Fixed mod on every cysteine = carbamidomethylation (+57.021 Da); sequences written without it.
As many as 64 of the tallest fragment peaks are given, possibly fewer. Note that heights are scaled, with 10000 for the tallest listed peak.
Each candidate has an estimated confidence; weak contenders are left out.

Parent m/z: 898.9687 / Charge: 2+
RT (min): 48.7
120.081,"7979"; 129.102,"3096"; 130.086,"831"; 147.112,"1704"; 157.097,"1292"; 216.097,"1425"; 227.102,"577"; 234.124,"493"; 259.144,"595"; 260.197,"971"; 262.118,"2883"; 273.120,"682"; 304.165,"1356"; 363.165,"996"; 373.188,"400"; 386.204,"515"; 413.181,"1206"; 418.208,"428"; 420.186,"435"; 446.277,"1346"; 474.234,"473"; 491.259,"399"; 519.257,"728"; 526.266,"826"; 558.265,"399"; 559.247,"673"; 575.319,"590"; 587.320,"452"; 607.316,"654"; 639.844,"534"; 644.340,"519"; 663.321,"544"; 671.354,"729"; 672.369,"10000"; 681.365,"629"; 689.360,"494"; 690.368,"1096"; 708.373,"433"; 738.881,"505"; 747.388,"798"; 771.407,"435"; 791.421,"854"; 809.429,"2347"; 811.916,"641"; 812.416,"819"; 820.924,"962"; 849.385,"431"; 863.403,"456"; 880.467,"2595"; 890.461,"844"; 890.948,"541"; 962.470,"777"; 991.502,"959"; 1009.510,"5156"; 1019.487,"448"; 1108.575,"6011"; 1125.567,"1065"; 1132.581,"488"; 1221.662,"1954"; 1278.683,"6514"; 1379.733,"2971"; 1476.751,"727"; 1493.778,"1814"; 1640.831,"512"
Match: GVFNTGLVEAHPEWLK
Assignment confidence: secure, 99%
Modifications: none
Mass error: -1.6 ppm
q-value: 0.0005
Stretches of unproven order: G1-V2
Peak labels: {"120.08": "Imm-F", "129.10": "a2+", "130.09": "y1-NH3+", "147.11": "y1+", "157.10": "b2+", "216.10": "int NT", "227.10": "int PE", "234.12": "int FN-CO", "260.20": "y2+", "262.12": "int FN", "273.12": "int NTG", "304.17": "b3+", "363.17": "int FNT", "386.20": "int NTGL", "413.18": "int PEW", "418.21": "b4+", "420.19": "int FNTG", "446.28": "y3+", "491.26": "a5+", "519.26": "b5+", "526.27": "int PEWL", "558.27": "b6-H2O+", "559.25": "b6-NH3+", "575.32": "y4+", "639.84": "y11++", "671.35": "b7-H2O+", "672.37": "y5+", "681.37": "y12-H2O++", "689.36": "b7+", "690.37": "y12++", "738.88": "y13-NH3++", "747.39": "y13++", "771.41": "b8-NH3+", "791.42": "y6-H2O+", "809.43": "y6+", "811.92": "y14-H2O++", "812.42": "y14-NH3++", "820.92": "y14++", "880.47": "y7+", "890.46": "parent-NH3++", "991.50": "y8-H2O+", "1009.51": "y8+", "1108.58": "y9+", "1125.57": "b11+", "1221.66": "y10+", "1278.68": "y11+", "1379.73": "y12+", "1476.75": "y13-NH3+", "1493.78": "y13+", "1640.83": "y14+"}

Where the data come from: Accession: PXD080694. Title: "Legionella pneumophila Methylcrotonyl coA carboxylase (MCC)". Species in the dataset: Legionella pneumophila subsp. pneumophila and Legionella pneumophila subsp. pneumophila str. Philadelphia 1. Experimental condition: strain: Philadelphia 1 (ATCC 33152); extract: StrepXT affinity purification, SDS-PAGE gel band. The digest was prepared with trypsin. Instrument of acquisition: Orbitrap Exploris 240.